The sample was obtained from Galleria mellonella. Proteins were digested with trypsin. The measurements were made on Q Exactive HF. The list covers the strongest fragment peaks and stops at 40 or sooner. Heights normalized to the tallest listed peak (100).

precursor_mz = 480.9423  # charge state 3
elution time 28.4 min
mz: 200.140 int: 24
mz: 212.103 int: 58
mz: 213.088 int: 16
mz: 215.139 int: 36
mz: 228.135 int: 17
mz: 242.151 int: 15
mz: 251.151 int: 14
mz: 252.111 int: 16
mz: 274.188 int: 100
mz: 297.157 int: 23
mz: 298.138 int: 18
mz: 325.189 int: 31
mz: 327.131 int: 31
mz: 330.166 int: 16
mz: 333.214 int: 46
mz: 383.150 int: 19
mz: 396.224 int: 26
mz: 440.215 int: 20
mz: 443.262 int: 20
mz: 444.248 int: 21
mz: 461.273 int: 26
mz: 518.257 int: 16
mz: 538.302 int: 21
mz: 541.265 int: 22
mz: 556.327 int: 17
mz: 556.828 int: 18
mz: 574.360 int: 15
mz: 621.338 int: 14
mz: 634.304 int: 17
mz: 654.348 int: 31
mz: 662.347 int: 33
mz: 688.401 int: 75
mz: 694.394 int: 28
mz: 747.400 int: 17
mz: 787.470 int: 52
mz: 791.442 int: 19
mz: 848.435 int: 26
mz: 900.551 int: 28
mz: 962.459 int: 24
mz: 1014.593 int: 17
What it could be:
* TLDPNLVNIQK(cm)K (prob. 70%)
* TLDPNLVNIQKK(cm) (prob. 5%)
Too few site-determining ions to place the modification firmly.
Measured neutral mass: 1439.805 Da
Fragment annotation under the best match:
333.214: y2
461.273: y3
574.360: y4
688.401: y5
787.470: y6
900.551: y7
1014.593: y8
556.327: y9++
215.139: b2
330.166: b3
541.265: b5
654.348: b6
443.262: y3-H2O
444.248: y3-NH3
325.189: PNL internal
327.131: DPN internal
440.215: LDPN internal
538.302: PNLVN internal
556.828: y9++ 13C